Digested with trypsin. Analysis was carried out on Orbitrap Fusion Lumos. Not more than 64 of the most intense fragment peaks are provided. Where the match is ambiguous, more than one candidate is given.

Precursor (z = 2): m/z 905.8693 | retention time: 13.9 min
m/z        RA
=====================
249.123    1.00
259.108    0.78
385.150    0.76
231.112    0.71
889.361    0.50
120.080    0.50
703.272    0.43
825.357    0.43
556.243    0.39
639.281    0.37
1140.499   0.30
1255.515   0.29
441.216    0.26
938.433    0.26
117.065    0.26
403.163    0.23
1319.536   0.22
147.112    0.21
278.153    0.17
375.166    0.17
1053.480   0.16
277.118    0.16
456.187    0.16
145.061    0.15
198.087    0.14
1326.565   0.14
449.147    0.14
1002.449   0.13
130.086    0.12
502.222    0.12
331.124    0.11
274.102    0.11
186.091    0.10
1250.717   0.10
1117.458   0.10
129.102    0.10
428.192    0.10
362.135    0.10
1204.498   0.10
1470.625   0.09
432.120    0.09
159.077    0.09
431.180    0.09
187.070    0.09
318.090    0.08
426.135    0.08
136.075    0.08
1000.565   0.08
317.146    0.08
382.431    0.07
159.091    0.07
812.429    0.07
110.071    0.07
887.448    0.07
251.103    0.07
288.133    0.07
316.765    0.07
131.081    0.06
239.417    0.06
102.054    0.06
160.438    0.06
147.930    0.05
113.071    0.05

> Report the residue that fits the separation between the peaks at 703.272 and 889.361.
The peaks are 186.089 apart, matching tryptophan (W) with residue mass 186.079.

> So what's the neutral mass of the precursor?
1809.724 Da. Working: subtract the proton mass 1.00728 from the m/z, then multiply by 2.

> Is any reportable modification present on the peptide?
Yes; oxidation on M11.

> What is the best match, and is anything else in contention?
EFGSADSDLWM[+15.9949]DYMK 99%

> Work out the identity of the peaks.
a1+ = 102.05, GS-CO internal = 117.07, Imm-F = 120.08, y1-H2O+ = 129.10, y1-NH3+ = 130.09, SA-CO internal = 131.08, Imm-Y = 136.08, GS internal = 145.06, y1+ = 147.11, SA internal = 159.08, Imm-W = 159.09, AD internal = 187.07, a2+ = 249.12, b2-H2O+ = 259.11, SAD internal = 274.10, b2+ = 277.12, y2+ = 278.15, DSD internal = 318.09, GSAD internal = 331.12, b4-H2O+ = 403.16, M[+15.9949]DY internal = 426.14, DSDL internal = 431.18, y3+ = 441.22, WM[+15.9949]D internal = 449.15, y4+ = 556.24, y5-CH4SO+ = 639.28, y5+ = 703.27, y6-CH4SO+ = 825.36, y6+ = 889.36, y7+ = 1002.45, y8+ = 1117.46, y9-CH4SO+ = 1140.50, y9+ = 1204.50, b11+ = 1255.52, y10+ = 1319.54, y11-CH4SO+ = 1326.57, y13-CH4SO+ = 1470.63

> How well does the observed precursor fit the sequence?
Theory gives m/z 905.8686; the error is then +0.8 ppm.

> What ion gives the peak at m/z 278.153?
m/z 278.153 is identified as y2+, representing the last 2 residues (MK), charge 1+.

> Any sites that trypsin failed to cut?
None present.

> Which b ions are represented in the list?
b2 and b11.